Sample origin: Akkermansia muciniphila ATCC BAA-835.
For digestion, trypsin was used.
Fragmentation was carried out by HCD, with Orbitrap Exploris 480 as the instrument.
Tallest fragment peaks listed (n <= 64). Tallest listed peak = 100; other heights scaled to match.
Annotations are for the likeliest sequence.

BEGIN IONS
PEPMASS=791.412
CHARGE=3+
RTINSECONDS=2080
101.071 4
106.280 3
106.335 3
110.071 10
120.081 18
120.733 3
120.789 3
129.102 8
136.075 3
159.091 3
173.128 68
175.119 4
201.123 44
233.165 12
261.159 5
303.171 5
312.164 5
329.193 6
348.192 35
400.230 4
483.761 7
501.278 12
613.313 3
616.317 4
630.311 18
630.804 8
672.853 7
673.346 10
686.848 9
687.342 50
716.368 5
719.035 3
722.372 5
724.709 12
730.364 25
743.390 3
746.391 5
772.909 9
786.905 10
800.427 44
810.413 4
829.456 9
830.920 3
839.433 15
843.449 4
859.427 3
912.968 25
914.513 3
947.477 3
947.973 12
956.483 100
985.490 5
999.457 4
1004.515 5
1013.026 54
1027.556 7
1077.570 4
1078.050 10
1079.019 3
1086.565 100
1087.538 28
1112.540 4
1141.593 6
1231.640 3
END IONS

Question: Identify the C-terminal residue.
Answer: R (arginine).

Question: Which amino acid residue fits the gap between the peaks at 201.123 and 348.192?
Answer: The distance between the peaks is 147.069, which fits the residue mass of phenylalanine (F), 147.068.

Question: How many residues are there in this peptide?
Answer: Residues: 21.

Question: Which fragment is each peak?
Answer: y1 +R (175.119) | y3 +PG (329.193) | y4 +A (400.230) | y5 +T (501.278) | y7 +GE (687.342) | y8 +L (800.427) | y10 +NI (1027.556) | y11 +N (1141.593) | y14^2 +RGH (746.391) | y15^2 +W (839.433) | y16^2 +F (912.968) | y17^2 +S (956.483) | y18^2 +I (1013.026) | y19^2 +F (1086.565) | y19^3 (724.709) | b2 +TV (201.123) | b3 +F (348.192) | b10 (1231.640) | b10^2 (616.317) | b11^2 +N (673.346) | b12^2 +N (730.364) | b13^2 +I (786.905) | b14^2 +L (843.449) | y3-17 (312.164) | y15-17^2 (830.920) | y17-18^2 (947.477) | y17-17^2 (947.973) | y18-17^2 (1004.515) | y19-17^2 (1078.050) | a2 (173.128) | int. FI-28 (233.165) | int. FI (261.159) | imm(H) (110.071) | imm(F) (120.081) | imm(W) (159.091)

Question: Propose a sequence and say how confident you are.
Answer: TVFISFWRGHNNILGETAPGR (prob. 99%)